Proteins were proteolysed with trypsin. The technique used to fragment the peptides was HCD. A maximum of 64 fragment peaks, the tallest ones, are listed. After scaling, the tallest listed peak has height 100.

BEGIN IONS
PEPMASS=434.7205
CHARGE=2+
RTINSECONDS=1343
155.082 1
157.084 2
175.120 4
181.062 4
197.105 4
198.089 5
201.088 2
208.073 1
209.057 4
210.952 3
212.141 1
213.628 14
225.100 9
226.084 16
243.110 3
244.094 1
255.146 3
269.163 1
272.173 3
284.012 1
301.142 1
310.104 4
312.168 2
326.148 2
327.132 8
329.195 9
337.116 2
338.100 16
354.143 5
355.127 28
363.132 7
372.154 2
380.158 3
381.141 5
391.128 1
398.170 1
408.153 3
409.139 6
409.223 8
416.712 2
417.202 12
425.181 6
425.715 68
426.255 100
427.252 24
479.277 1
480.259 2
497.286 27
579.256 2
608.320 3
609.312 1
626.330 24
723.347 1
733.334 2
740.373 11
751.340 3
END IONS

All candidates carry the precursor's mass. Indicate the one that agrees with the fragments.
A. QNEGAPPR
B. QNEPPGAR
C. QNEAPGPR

(C)
Matches among the b and y ions: 7 for A, 6 for B and 9 for C.

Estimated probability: 0.99
Assigned peaks:
175.120,y(1)
272.173,y(2)
329.195,y(3)
213.628,y(4)++
497.286,y(5)
626.330,y(6)
740.373,y(7)
243.110,b(2)
372.154,b(3)
255.146,y(2)-NH3
312.168,y(3)-NH3
409.223,y(4)-NH3
480.259,y(5)-NH3
608.320,y(6)-H2O
723.347,y(7)-NH3
225.100,b(2)-H2O
226.084,b(2)-NH3
354.143,b(3)-H2O
355.127,b(3)-NH3
425.181,b(4)-H2O
579.256,b(6)-H2O
425.715,precursor-H2O++
155.082,PG internal
201.088,EA internal
244.094,NE internal